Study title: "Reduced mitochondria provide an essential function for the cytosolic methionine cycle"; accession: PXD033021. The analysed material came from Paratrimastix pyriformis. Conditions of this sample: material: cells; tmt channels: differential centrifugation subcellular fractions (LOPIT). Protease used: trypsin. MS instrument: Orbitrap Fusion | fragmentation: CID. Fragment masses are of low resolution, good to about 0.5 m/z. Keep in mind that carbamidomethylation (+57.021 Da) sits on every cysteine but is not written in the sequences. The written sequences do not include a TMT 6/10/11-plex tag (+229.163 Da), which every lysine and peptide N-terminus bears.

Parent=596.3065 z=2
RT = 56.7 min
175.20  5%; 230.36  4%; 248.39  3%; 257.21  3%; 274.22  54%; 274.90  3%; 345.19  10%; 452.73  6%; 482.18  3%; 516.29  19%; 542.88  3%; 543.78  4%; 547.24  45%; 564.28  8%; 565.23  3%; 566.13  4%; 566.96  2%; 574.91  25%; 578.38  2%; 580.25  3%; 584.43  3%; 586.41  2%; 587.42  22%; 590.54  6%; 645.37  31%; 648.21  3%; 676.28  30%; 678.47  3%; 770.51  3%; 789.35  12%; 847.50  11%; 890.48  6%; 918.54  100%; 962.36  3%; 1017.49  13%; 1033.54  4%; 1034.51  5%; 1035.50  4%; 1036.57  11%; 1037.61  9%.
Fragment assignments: {"175.20": "y1 +R", "274.22": "y2 +V", "516.29": "y4 +IE", "645.37": "y5 +E", "847.50": "y7 +SD", "345.19": "b1 +D", "547.24": "b3 +SD", "676.28": "b4 +E", "789.35": "b5 +I", "918.54": "b6 +E", "1017.49": "b7 +V", "257.21": "y2-NH3", "648.21": "a4", "890.48": "a6", "587.42": "prec-H2O 2+"}
Putative IDs:
#1 DSDEIEVR [very high, 99%]
Calculated mass: 1190.5982 Da; Mass error: +0.2 ppm; Intensity explained: 75%; Cleavages seen: 6 of 7; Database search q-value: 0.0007; Source protein: rRNA-processing protein FCF1 (PAPYR_3658, A0ABQ8UU60); Species: Paratrimastix pyriformis; Order taken from the database: S2-D3